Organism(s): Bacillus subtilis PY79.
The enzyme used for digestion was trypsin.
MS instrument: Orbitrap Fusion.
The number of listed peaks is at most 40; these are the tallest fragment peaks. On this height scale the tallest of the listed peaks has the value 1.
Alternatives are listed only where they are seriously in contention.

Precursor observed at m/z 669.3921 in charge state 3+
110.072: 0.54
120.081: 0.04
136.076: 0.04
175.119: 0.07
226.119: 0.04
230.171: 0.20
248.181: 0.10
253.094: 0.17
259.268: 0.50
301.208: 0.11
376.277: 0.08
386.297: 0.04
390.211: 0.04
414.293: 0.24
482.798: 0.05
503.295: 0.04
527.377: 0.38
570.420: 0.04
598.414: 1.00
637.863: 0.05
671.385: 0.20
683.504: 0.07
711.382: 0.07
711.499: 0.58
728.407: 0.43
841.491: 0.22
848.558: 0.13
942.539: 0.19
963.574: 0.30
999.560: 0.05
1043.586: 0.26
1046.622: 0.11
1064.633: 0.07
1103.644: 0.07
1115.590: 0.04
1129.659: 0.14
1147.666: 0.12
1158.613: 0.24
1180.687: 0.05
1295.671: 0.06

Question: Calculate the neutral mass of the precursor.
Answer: 2005.154 Da [(m/z − 1.00728) × 3].

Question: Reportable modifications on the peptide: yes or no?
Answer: Yes. On the peptide: a TMT 6/10/11-plex tag on the N-terminus.

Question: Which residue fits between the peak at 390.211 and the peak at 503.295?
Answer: The separation is 113.084, consistent with leucine or isoleucine (L/I) at residue mass 113.084.

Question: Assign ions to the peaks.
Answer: b4 = 598.414 | b5 = 711.499 | Imm-H = 110.072 | y8 = 728.407 | b3 = 527.377 | y11 = 1043.586 | y12 = 1158.613 | b2 = 414.293 | y9 = 841.491 | y7 = 671.385 | whole tag = 230.171 | y10 = 942.539 | internal HD = 253.094 | b6 = 848.558 | b9-H2O = 1147.666 | b8-H2O = 1046.622 | b1 = 301.208 | b8 = 1064.633 | a5 = 683.504 | y1 = 175.119 | y8-NH3 = 711.382 | y13 = 1295.671 | internal GPA = 226.119 | y4 = 390.211 | a2 = 386.297 | y5 = 503.295 | a4 = 570.420

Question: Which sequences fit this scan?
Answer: [+229.1629]-AIIAIHDTTLGPALGGTR [firm]

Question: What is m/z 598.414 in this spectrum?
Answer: The ion at m/z 598.414 is b4, corresponding to the first 4 residues (AIIA), charge 1+.